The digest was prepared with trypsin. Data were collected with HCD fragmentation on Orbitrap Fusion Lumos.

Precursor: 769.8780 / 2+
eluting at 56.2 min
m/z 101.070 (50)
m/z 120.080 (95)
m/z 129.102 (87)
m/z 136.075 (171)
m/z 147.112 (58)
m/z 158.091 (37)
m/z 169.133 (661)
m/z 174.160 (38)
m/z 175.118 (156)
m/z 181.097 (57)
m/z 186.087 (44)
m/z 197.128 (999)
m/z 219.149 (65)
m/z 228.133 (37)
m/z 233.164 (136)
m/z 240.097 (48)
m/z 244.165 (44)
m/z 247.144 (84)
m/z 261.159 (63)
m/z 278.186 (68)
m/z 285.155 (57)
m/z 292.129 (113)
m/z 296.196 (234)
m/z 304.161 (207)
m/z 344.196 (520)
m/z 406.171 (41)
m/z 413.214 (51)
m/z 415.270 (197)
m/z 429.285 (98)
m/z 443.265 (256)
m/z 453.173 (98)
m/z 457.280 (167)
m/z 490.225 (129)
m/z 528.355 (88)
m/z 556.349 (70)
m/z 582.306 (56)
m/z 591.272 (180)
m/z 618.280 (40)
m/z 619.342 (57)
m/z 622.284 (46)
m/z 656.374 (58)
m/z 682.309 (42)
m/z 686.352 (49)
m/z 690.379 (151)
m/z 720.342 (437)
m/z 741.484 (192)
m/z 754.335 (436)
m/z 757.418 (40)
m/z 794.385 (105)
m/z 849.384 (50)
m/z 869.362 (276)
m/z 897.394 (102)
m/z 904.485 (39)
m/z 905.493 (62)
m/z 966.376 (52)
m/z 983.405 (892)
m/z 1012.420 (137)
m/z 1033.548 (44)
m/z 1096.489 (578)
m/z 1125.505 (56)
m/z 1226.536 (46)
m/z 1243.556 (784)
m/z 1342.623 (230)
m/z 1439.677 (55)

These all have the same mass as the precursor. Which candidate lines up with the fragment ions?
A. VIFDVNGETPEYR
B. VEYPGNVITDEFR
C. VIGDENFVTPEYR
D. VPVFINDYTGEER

Answer: D (VPVFINDYTGEER). A count of matched b and y ions gives 3 for A, 3 for B, 3 for C and 17 for D.

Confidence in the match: 0.99
Peak annotations:
- immonium F, 120.08
- immonium Y, 136.08
- y1-NH3, 158.09
- a2, 169.13
- y1, 175.12
- b2, 197.13
- int VF-CO, 219.15
- int IN, 228.13
- int FI-CO, 233.16
- int VF, 247.14
- int FI, 261.16
- b3-H2O, 278.19
- b3, 296.20
- y2, 304.16
- int PVF, 344.20
- a4, 415.27
- b4, 443.27
- int PVFI, 457.28
- y4, 490.23
- a5, 528.36
- b5, 556.35
- y5, 591.27
- y10^2, 622.28
- int PVFIND, 686.35
- y12^2, 720.34
- y6, 754.34
- y7, 869.36
- y8-NH3, 966.38
- y8, 983.41
- y9, 1096.49
- y10-NH3, 1226.54
- y10, 1243.56
- y11, 1342.62
- y12, 1439.68